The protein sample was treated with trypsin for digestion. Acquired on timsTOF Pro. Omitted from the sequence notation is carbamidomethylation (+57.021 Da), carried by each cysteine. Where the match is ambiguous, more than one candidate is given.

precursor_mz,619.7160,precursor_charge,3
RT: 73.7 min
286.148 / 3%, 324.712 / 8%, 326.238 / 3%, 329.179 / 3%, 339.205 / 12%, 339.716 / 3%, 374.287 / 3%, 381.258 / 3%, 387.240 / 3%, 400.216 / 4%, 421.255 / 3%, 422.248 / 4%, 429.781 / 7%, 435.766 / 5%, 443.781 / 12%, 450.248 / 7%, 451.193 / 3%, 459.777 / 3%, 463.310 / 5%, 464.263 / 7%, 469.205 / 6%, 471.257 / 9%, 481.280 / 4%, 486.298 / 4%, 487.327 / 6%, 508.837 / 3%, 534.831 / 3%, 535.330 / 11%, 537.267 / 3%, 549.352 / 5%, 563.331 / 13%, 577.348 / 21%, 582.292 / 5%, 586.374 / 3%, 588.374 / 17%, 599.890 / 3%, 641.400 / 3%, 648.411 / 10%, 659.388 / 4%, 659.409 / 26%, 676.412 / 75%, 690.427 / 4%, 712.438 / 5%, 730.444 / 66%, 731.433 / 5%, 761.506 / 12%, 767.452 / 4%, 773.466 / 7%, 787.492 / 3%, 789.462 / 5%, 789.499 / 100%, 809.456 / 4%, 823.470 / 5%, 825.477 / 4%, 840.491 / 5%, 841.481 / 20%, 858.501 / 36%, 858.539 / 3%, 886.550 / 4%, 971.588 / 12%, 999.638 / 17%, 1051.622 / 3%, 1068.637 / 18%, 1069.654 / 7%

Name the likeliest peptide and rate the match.
LIVHNVLPIQAATNILK
Probability: 0.99

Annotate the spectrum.
- b3, 326.238
- int(TNI), 329.179
- int(PIQ), 339.205
- int(ATNI), 400.216
- b8 2+, 443.781
- int(VHNV), 450.248
- b4, 463.310
- int(IVHN), 464.263
- int(PIQAA), 481.280
- y9 2+, 486.298
- y4, 487.327
- y10 2+, 534.831
- a5, 549.352
- b5, 577.348
- y5, 588.374
- y6-H2O, 641.400
- b6-NH3, 659.388
- y6, 659.409
- b6, 676.412
- y7-H2O, 712.438
- y7, 730.444
- a7, 761.506
- b7, 789.499
- y8-H2O, 840.491
- y8-NH3, 841.481
- y8, 858.501
- b8, 886.550
- y9, 971.588
- b9, 999.638
- y10-NH3, 1051.622
- y10, 1068.637

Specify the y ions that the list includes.
y4, y5, y6, y7, y8, y9 and y10.

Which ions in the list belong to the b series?
b3, b4, b5, b6, b7, b8 and b9.

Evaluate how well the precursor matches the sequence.
That is an error of +0.8 ppm, since the calculated m/z is 619.7155.

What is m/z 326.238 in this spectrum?
m/z 326.238: b3, the first 3 residues (LIV), charge 1+.